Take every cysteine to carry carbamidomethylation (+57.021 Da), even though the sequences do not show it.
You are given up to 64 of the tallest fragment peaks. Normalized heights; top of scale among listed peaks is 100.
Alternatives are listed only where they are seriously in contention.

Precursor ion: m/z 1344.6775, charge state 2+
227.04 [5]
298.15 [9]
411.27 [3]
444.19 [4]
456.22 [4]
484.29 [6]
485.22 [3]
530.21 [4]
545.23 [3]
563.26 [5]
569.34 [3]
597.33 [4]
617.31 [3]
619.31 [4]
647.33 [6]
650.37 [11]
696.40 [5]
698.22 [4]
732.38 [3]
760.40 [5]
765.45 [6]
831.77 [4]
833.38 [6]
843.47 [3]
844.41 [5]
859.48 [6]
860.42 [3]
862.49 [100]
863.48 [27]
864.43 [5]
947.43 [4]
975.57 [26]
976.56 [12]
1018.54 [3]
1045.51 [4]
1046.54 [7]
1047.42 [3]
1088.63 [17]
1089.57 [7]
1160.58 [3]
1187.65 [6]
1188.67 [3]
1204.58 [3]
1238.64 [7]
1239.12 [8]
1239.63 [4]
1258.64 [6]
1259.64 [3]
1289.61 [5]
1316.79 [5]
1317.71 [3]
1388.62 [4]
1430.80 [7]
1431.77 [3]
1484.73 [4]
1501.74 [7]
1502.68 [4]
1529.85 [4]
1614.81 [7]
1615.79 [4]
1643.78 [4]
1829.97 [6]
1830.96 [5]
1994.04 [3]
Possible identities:
1. LVPEAWYGENVNEVIIPDSTESVK - 99%
Modifications: none; Chemical formula: C121H186N28O41; Calculated mass: 2687.3330 Da; Precursor error: +2.8 ppm; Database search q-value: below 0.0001; Protein match: SNF2-related protein (Nmar_0726, A9A4D3); Protein's organism: Nitrosopumilus maritimus; Neutral mass: 2687.340 Da; Order taken from the database: L1-V2, P3-W6, G8-E9, P17-D18, T20-K24
Peak assignments: a4 (411.27); y4-18 (444.19); y5-18 (545.23); y5 (563.26); y6 (650.37); b6 (696.40); y8-18 (844.41); b7 (859.48); b7 13C (860.42); y8 (862.49); y8 13C (863.48); y9 (975.57); y9 13C (976.56); b9 (1045.51); y10 (1088.63); y10 13C (1089.57); y11 (1187.65); y11 13C (1188.67); y22^2+ (1238.64); b11 (1258.64); b11 13C (1259.64); y12 (1316.79); y12 13C (1317.71); y13 (1430.80); y13 13C (1431.77); b13-17 (1484.73); b13 (1501.74); b13 13C (1502.68); y14 (1529.85); y15 (1643.78); y17 (1829.97); y17 13C (1830.96)

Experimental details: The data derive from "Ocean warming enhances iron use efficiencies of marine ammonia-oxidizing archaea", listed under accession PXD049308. The sample was sourced from Nitrosopumilus maritimus SCM1. The sample: strain: SCM1; material: whole cells; medium: trace metal clean medium with 1 mM ammonia. Digestion protease: trypsin. Tandem mass spectra were obtained on Orbitrap Fusion. MS2 resolution: low (0.5 m/z tolerance).